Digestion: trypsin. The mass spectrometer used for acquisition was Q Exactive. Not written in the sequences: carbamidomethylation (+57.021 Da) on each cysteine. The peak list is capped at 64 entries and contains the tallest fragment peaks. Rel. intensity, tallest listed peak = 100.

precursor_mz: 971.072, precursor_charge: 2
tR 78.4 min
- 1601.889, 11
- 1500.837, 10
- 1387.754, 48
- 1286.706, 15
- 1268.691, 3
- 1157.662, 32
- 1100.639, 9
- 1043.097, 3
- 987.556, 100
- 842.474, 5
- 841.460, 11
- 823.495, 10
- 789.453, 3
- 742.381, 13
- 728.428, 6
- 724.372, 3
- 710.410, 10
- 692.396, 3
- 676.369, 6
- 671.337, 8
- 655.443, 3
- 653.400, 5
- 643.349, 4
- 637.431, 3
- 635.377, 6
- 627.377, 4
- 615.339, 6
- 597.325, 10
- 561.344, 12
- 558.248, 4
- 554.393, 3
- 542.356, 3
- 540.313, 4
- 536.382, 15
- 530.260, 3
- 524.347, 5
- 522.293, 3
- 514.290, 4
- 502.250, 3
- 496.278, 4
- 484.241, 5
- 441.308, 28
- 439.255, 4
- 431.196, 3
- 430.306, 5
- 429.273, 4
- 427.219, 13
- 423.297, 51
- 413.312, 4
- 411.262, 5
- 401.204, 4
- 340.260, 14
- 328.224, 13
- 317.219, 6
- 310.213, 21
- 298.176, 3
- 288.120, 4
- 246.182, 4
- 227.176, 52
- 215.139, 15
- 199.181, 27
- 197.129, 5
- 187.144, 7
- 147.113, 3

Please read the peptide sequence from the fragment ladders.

Charge 2+ and m/z 971.072 put the neutral mass of the precursor at 1940.129 Da.

We read the y series from the C-terminus, starting from water plus a proton (19.018):
y1 147.113: +128.095 = K
y2 246.182: +99.069 = V
y3 317.219: +71.037 = A
y4 430.306: +113.087 = L/I
y5 561.344: +131.038 = M
y6 676.369: +115.025 = D
y7 789.453: +113.084 = L/I
y9 987.556: +198.103 = tentatively P + T, order unknown
y10 1100.639: +113.083 = L/I
y11 1157.662: +57.023 = G
y12 1286.706: +129.044 = E
y13 1387.754: +101.048 = T
y14 1500.837: +113.083 = L/I
y15 1601.889: +101.052 = T
The gap from the last y ion to the whole peptide (MH+) is 339.25, which corresponds to a gap, left open

From the N-terminus, the b series, with one proton (1.007) as its origin:
b2 227.176: +226.169 = a gap consistent with L/I + L/I
b3 340.260: +113.084 = L/I
b4 441.308: +101.048 = T
b5 554.393: +113.085 = L/I
b6 655.443: +101.050 = T

Putting the steps together: {226.169}LTLTEGL{198.103}LDMLAVK. This is not a full sequence. L stands for leucine or isoleucine, which have the same mass.

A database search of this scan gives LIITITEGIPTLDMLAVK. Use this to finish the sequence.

226.169: LI, 226.168 by calculation
198.103: PT, 198.100 by calculation
The peptide's calculated mass is 1940.127 Da.

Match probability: 99%
Fragment matches: 147.11: y1 | 246.18: y2 | 317.22: y3 | 430.31: y4 | 561.34: y5 | 676.37: y6 | 789.45: y7 | 987.56: y9 | 1100.64: y10 | 1157.66: y11 | 1286.71: y12 | 1387.75: y13 | 1500.84: y14 | 1601.89: y15 | 227.18: b2 | 340.26: b3 | 441.31: b4 | 554.39: b5 | 655.44: b6 | 1268.69: y12-H2O | 423.30: b4-H2O | 536.38: b5-H2O | 637.43: b6-H2O | 823.50: b8-H2O | 199.18: a2 | 413.31: a4 | 187.14: internal-IT-CO | 197.13: internal-IT-H2O | 215.14: internal-IT | 288.12: internal-TEG | 310.21: internal-IIT-H2O | 328.22: internal-IIT | 401.20: internal-ITEG | 427.22: internal-PTLD | 429.27: internal-ITIT | 431.20: internal-DMLA | 671.34: internal-PTLDML